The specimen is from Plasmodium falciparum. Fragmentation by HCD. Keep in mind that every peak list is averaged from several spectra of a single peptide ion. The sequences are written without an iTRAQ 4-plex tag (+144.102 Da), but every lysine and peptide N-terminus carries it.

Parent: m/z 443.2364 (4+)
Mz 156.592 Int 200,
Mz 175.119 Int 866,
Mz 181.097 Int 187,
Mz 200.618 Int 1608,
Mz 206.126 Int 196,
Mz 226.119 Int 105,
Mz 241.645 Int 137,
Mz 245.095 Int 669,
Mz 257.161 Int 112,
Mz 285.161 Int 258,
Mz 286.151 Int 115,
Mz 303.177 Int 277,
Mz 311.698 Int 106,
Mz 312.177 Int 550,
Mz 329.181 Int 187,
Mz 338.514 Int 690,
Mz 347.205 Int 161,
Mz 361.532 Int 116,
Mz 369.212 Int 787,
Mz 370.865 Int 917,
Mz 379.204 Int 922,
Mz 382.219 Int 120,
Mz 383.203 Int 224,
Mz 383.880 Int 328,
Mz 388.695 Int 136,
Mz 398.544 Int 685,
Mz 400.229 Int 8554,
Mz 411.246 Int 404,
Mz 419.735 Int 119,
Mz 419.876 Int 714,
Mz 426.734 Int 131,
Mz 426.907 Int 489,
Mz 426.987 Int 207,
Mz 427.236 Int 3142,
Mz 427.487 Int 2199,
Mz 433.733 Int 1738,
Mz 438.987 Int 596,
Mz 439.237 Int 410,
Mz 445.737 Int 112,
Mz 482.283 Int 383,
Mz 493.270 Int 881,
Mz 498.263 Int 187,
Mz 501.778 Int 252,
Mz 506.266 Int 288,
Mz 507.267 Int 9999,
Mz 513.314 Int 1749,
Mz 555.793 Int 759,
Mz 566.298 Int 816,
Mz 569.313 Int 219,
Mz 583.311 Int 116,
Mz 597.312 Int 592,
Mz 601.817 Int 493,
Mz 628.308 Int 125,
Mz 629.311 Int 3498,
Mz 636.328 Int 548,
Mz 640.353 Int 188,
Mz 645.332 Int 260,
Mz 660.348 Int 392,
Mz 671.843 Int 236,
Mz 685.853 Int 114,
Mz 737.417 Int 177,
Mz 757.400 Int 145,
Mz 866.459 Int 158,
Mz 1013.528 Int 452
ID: RLAHDEFPM(ox)LPQR (99%)
Modifications: oxidation on M9; Matched intensity: 80%
Fragment matches: y1 (175.12), y3(2+) (200.62), internal-PQ (226.12), internal-PM(ox) (245.10), y4(2+) (257.16), y2-18 (285.16), y2-17 (286.15), y2 (303.18), b4(2+) (311.70), b7(3+) (338.51), y6-64(2+) (347.21), b5(2+) (369.21), b8(3+) (370.87), y6(2+) (379.20), y3-18 (382.22), y3-17 (383.20), y3 (400.23), b9(3+) (419.88), precursor-64(4+) (427.24), precursor-64(4+) isotope (427.49), b6(2+) (433.73), b7-18(2+) (498.26), b7(2+) (507.27), y4 (513.31), b8(2+) (555.79), b9(2+) (629.31), y5 (660.35), b10(2+) (685.85), b5 (737.42), y6 (757.40), b6 (866.46), b7 (1013.53)